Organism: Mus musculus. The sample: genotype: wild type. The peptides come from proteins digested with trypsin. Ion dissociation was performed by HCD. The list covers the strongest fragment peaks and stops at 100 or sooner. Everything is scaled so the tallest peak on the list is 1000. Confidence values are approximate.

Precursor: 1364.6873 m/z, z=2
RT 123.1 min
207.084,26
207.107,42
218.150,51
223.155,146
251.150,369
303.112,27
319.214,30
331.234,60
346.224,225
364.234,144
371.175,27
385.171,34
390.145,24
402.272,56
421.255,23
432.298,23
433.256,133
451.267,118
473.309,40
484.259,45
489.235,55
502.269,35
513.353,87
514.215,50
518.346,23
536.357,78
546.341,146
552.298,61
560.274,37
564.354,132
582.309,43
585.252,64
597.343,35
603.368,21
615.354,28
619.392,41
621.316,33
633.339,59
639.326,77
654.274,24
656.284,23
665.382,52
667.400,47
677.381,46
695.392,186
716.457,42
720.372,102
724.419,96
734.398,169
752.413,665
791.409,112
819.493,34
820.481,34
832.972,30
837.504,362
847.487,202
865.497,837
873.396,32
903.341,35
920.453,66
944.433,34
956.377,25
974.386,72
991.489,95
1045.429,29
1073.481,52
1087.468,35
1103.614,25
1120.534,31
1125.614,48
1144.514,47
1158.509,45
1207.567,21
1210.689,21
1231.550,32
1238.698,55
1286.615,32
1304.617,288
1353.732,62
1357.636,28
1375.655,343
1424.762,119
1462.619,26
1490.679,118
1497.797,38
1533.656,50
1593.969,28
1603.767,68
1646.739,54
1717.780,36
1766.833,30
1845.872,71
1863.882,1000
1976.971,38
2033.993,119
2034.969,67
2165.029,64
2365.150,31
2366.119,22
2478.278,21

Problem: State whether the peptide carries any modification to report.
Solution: Yes; carbamidomethylation on C21.

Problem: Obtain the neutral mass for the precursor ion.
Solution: 2727.360 Da = 2 × (m/z − 1.00728).

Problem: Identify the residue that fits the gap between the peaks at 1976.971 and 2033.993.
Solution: The step is 57.022; glycine (G) has residue mass 57.021 and matches it.

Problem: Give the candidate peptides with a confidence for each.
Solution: HLLSLMGIPYLDAPSEAEASC[Carbamidomethyl]AALAK, near certain

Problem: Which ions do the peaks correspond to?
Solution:
| m/z | ion |
|---|---|
| 218.150 | y2 |
| 223.155 | a2 |
| 251.150 | b2 |
| 303.112 | int C[Carbamidomethyl]AA |
| 331.234 | y3 |
| 346.224 | b3-H2O |
| 364.234 | b3 |
| 385.171 | int APSE |
| 390.145 | int ASC[Carbamidomethyl]A |
| 402.272 | y4 |
| 433.256 | b4-H2O |
| 451.267 | b4 |
| 473.309 | y5 |
| 489.235 | int PYLD |
| 514.215 | int PSEAE |
| 536.357 | a5 |
| 546.341 | b5-H2O |
| 560.274 | int PYLDA |
| 564.354 | b5 |
| 585.252 | int PSEAEA |
| 633.339 | y6 |
| 667.400 | a6 |
| 677.381 | b6-H2O |
| 695.392 | b6 |
| 720.372 | y7 |
| 724.419 | a7 |
| 734.398 | b7-H2O |
| 752.413 | b7 |
| 791.409 | y8 |
| 837.504 | a8 |
| 847.487 | b8-H2O |
| 865.497 | b8 |
| 920.453 | y9 |
| 991.489 | y10 |
| 1120.534 | y11 |
| 1125.614 | b10 |
| 1207.567 | y12 |
| 1238.698 | b11 |
| 1286.615 | y13-H2O |
| 1304.617 | y13 |
| 1353.732 | b12 |
| 1357.636 | y14-H2O |
| 1375.655 | y14 |
| 1424.762 | b13 |
| 1490.679 | y15 |
| 1603.767 | y16 |
| 1766.833 | y17 |
| 1845.872 | y18-H2O |
| 1863.882 | y18 |
| 1976.971 | y19 |
| 2033.993 | y20 |
| 2165.029 | y21 |
| 2365.150 | y23 |